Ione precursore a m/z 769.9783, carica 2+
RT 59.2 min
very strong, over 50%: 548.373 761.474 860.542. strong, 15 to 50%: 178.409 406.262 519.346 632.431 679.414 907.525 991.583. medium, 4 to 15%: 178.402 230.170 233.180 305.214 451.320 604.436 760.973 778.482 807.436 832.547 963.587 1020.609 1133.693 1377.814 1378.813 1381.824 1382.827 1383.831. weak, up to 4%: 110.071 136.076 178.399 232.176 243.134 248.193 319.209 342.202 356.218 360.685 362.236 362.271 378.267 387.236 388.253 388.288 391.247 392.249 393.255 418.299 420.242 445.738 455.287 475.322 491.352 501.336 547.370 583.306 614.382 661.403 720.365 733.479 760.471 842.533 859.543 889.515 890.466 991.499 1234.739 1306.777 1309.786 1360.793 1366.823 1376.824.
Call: (tmtpro)-TLIEVMPK(tmtpro) (prob. 99%)
Elemental formula: C58[13C]14H125N11[15N]4O18S | Precursor mass error: +1.4 ppm | Bonds covered: 7 of 7 | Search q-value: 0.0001 | Protein match: Cytoplasmic FMR1-interacting protein 2 (CYFIP2, Q96F07) | Species: Homo sapiens | Observed mass: 1537.942 Da | Order not shown by the fragments: none
Fragment annotation:
| m/z | ion |
|---|---|
| 243.134 | internal IE |
| 305.214 | whole tag |
| 342.202 | internal IEV |
| 356.218 | internal LIE |
| 378.267 | a1 |
| 406.262 | b1 |
| 451.320 | y1 |
| 455.287 | internal LIEV |
| 491.352 | a2 |
| 501.336 | b2-H2O |
| 519.346 | b2 |
| 548.373 | y2 |
| 604.436 | a3 |
| 632.431 | b3 |
| 661.403 | y3-H2O |
| 679.414 | y3 |
| 733.479 | a4 |
| 760.471 | y4-H2O |
| 760.973 | precursor-H2O++ |
| 761.474 | b4 |
| 778.482 | y4 |
| 832.547 | a5 |
| 842.533 | b5-H2O |
| 860.542 | b5 |
| 889.515 | y5-H2O |
| 907.525 | y5 |
| 963.587 | a6 |
| 991.583 | b6 |
| 1020.609 | y6 |
| 1133.693 | y7 |

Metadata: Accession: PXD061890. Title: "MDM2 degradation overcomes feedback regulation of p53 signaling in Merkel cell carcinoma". The sample is from Homo sapiens. Protein cleavage by trypsin. Measured on Orbitrap Fusion Lumos (HCD).